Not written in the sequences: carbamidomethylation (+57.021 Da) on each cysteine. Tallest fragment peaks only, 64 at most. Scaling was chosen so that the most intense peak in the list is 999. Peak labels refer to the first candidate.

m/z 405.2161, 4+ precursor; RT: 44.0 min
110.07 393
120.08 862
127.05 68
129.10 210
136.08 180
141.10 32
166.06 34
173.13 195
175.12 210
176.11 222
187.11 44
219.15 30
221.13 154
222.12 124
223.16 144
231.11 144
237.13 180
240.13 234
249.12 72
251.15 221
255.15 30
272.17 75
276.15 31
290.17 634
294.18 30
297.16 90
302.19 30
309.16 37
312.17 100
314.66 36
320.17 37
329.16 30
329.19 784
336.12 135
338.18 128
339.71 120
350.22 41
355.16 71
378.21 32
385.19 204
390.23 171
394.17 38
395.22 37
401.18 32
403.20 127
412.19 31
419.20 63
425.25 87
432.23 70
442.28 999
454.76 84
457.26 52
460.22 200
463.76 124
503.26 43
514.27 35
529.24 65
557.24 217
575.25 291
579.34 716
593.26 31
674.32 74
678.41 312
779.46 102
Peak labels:
110.07 H immonium
120.08 F immonium
136.08 Y immonium
175.12 y1+
221.13 internal FT-CO
223.16 internal HL-CO
231.11 internal FT-H2O
237.13 internal VH
240.13 b2-H2O+
249.12 internal FT
251.15 internal HL
255.15 y2-NH3+
272.17 y2+
290.17 y5++
312.17 y3-NH3+
320.17 internal TVH-H2O
329.19 y3+
336.12 internal YGD
338.18 internal TVH
339.71 y6++
350.22 internal VHL
390.23 y7++
403.20 b3-H2O+
419.20 internal GDVF
425.25 y4-NH3+
442.28 y4+
454.76 y8-H2O++
460.22 b4-H2O+
463.76 y8++
575.25 b5-H2O+
579.34 y5+
593.26 b5+
674.32 b6-H2O+
678.41 y6+
779.46 y7+
Ranking:
- EKYGDVFTVHLGPR | firm, 99%
Mods: none; Calculated mass: 1616.8311 Da; Mass error: +2.6 ppm; Backbone bonds with an ion: 9 of 13; Taxon: Homo sapiens; Measured neutral mass: 1616.835 Da

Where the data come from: Sample origin: Homo sapiens. Protease used: trypsin. Precursor fragmentation: HCD.